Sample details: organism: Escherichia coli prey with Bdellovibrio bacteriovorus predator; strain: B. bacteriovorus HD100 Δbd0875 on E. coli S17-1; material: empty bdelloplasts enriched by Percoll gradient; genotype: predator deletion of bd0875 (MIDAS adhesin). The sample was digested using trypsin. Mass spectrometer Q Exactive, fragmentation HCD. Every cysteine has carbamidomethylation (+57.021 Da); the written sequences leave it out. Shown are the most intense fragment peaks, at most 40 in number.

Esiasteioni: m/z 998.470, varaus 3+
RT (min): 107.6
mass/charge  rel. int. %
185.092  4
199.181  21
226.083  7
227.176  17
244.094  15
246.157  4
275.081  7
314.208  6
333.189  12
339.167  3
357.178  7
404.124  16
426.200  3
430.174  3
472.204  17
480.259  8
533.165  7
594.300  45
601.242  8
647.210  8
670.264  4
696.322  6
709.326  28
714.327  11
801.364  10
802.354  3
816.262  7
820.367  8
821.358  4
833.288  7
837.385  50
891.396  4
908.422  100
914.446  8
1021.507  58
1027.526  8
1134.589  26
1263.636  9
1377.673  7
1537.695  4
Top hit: LLSPSTADEIWNECNELLAQDNFSAR, 0.99
Elemental formula: C128H197N35O46S
Monoisotopic mass: 2992.3873 Da
Intensity explained: 89%
Backbone bonds with an ion: 16 of 25
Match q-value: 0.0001
Fragment annotation: y8 at 908.422; y9 at 1021.507; y7 at 837.385; y5 at 594.300; y6 at 709.326; y10 at 1134.589; a2 at 199.181; b2 at 227.176; PSTAD internal at 472.204; NEC internal at 404.124; NE internal at 244.094; y3 at 333.189; y11 at 1263.636; y7-NH3 at 820.367; b9 at 914.446; PSTADE internal at 601.242; b10 at 1027.526; y4 at 480.259; NEL internal at 357.178; y12 at 1377.673; CN internal at 275.081; ECNE internal at 533.165; NE-H2O internal at 226.083; b3 at 314.208; SP internal at 185.092; y8-NH3 at 891.396; y13 at 1537.695; y2 at 246.157; NEL-H2O internal at 339.167; WNE internal at 430.174